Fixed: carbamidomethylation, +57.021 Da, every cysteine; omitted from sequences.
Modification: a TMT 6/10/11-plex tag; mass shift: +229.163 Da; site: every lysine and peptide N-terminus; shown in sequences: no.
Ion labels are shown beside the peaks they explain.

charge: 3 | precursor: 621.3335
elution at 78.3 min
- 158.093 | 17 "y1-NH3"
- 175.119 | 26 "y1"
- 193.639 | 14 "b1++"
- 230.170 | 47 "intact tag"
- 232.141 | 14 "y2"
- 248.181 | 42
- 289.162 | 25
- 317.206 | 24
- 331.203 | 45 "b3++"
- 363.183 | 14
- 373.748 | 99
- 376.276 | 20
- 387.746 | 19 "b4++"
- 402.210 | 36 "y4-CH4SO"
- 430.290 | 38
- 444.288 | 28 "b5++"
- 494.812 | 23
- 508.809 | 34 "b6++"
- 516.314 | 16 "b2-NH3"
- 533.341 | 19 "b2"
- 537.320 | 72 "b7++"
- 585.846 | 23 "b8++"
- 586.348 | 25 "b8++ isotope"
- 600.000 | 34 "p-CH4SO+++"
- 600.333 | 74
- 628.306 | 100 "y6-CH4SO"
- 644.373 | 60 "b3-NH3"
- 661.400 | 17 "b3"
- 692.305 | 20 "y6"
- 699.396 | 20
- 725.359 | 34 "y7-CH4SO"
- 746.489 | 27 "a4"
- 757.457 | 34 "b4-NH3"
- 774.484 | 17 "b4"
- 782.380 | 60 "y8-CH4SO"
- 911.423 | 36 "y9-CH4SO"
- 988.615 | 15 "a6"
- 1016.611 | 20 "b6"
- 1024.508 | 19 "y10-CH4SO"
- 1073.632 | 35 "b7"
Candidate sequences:
1. RFQILEGPPESM[+15.9949]GR | 99%
Mods: oxidation on M12 | Precursor mass error: +3.6 ppm | Backbone bonds with an ion: 10 of 13 | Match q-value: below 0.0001 | Source protein: Rab GDP dissociation inhibitor alpha (Gdi1, P50396) | Position in protein: 55-68 | Species: Mus musculus | Observed mass: 1860.979 Da

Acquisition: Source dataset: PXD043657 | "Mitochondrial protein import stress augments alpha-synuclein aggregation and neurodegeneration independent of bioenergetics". The specimen is from Mus musculus. Sample details: material: spinal cord, Triton X-100 insoluble fraction; extract: 0.5% Triton X-100 insoluble fraction. The digesting enzyme was trypsin. Run on Orbitrap Fusion Lumos.